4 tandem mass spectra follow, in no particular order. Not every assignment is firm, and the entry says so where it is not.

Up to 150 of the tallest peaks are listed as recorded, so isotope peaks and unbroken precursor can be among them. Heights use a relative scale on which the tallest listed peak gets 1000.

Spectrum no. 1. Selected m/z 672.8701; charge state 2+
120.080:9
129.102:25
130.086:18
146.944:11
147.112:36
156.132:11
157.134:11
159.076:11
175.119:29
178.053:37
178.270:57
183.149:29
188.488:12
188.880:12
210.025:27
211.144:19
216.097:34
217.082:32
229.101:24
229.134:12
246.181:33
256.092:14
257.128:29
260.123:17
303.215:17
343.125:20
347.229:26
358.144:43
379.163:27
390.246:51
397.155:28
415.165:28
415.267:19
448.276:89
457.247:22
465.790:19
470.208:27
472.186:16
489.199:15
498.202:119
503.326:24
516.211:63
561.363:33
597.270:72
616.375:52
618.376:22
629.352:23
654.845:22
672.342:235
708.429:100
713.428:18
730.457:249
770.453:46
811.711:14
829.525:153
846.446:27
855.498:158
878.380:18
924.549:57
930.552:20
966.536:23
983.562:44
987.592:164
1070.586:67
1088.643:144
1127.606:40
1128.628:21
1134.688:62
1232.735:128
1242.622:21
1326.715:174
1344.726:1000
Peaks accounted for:
175.119: y1+ +R
303.215: y2+ +K
390.246: y3+ +S
503.326: y4+ +I
730.457: y6+ +LN
829.525: y7+ +V
415.267: y7++
465.790: y8++ +T
987.592: y9+ +G
1088.643: y10+ +T
358.144: b3+ +C(pyrocam)IT
415.165: b4+ +G
516.211: b5+ +T
713.428: y6-NH3+
397.155: b4-H2O+
498.202: b5-H2O+
597.270: b6-H2O+
229.101: a2+
1344.726: parent+
260.123: TGT internal
Proposed peptide: C(pyrocam)ITGTVLNISKR
Conf.: 0.75
Competing matches: -

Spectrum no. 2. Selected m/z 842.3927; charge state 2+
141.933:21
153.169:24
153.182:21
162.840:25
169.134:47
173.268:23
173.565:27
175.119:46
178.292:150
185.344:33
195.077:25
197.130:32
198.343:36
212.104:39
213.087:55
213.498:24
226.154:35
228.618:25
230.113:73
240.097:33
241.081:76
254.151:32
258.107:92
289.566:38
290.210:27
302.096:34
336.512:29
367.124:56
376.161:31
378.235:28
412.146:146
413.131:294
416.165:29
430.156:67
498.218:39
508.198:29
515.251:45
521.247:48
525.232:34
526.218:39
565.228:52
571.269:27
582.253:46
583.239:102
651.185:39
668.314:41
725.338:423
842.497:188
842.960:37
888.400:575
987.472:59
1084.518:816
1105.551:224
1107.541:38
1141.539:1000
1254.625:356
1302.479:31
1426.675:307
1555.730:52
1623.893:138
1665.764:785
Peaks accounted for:
175.119: y1+ +R
521.247: y3+ +QW(diox)
668.314: y4+ +F
725.338: y5+ +G
888.400: y6+ +Y
987.472: y7+ +V
1084.518: y8+ +P
1141.539: y9+ +G
571.269: y9++
1254.625: y10+ +L
1426.675: y12+ +GD
1555.730: y13+ +E
258.107: b2+ +QE
430.156: b4+ +GD
376.161: y2-NH3+
240.097: b2-H2O+
241.081: b2-NH3+
412.146: b4-H2O+
413.131: b4-NH3+
525.232: b5-H2O+
526.218: b5-NH3+
582.253: b6-H2O+
583.239: b6-NH3+
230.113: a2+
169.134: PV-CO internal
197.130: PV internal
254.151: GPV internal
302.096: EGD internal
Proposed peptide: QEGDLGPVYGFQW(diox)R
Conf.: 0.90
Competing matches: -
Molecular formula: C76H106N20O24 | Matched intensity: 67% | Backbone bonds with an ion: 11 of 13 | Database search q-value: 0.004

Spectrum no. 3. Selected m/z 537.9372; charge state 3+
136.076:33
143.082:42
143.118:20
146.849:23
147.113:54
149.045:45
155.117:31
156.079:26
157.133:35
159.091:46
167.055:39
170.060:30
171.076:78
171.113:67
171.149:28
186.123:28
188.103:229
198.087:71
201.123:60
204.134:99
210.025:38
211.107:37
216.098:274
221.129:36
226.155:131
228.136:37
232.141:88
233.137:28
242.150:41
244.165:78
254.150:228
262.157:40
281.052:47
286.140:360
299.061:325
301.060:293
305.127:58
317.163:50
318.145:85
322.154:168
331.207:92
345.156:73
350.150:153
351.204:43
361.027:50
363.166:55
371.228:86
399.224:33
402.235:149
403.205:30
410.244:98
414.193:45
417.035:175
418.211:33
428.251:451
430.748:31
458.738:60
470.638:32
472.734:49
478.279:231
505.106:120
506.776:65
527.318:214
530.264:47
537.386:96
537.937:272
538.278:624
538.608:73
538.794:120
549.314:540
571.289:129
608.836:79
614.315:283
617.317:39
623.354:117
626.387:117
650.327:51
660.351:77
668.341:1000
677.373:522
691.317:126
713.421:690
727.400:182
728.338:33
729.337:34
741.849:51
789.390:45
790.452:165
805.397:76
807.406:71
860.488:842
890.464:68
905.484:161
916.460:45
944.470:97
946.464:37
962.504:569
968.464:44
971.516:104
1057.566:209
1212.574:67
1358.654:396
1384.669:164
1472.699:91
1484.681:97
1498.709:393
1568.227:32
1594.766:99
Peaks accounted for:
147.113: y1+ +K
204.134: y2+ +G
351.204: y3+ +F
571.289: y5+ +GY
668.341: y6+ +P
805.397: y7+ +H
403.205: y7++
968.464: y8+ +Y
1358.654: y11+ +FDK
1472.699: y12+ +N
254.150: b2+ +(+26)-IN
807.406: b6+
944.470: b7+ +H
472.734: b7++
186.123: y2-H2O+
728.338: y12-NH3++
789.390: b6-H2O+
226.155: a2+
537.937: parent+++
136.076: immonium Y
Proposed peptide: (+26)-INFDKYHPGYFGK
Conf.: 0.85
Competing matches: -
Matched intensity: 20% | Backbone bonds with an ion: 9 of 12 | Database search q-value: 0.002

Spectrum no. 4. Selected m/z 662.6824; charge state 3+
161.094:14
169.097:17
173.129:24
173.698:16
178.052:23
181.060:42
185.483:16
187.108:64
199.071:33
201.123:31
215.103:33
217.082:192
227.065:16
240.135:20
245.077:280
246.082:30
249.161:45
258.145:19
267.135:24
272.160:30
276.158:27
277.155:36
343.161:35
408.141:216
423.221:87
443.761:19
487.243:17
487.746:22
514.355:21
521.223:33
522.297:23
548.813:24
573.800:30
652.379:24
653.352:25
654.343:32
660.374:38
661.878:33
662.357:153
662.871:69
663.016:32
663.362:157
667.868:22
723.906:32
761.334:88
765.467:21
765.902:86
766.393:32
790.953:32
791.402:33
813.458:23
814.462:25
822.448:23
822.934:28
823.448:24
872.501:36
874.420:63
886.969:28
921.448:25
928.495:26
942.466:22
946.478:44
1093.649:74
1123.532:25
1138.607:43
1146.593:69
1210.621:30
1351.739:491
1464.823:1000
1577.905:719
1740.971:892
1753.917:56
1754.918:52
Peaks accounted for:
276.158: y2+ +EK
423.221: y3+ +F
522.297: y4+ +V
813.458: y6+ +KY
928.495: y7+ +D
1138.607: y9+ +PI
1351.739: y11+ +GR
1464.823: y12+ +L
1577.905: y13+ +L
1740.971: y14+ +Y
245.077: b2+ +DE
408.141: b3+ +Y
521.223: b4+ +L
258.145: y2-H2O+
667.868: y11-NH3++
723.906: y12-H2O++
227.065: b2-H2O+
217.082: a2+
249.161: YL-CO internal
277.155: YL internal
246.082: b2+ isotope
814.462: y6+ isotope
Proposed peptide: DEYLLGRPIDKYVFEK at M+1
Conf.: 0.99
Competing matches: -
Molecular formula: C93H141N21O27 | Matched intensity: 68% | Backbone bonds with an ion: 10 of 15 | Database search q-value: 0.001

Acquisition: Biological source: Mus musculus. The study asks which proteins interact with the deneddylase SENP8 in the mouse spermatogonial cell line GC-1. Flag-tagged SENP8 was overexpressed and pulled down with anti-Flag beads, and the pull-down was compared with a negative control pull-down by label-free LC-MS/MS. Peptides were generated by digestion with trypsin. Tandem mass spectra were obtained on Orbitrap Fusion Lumos. Fragments with a clear isotope pattern were recalculated as singly charged ions.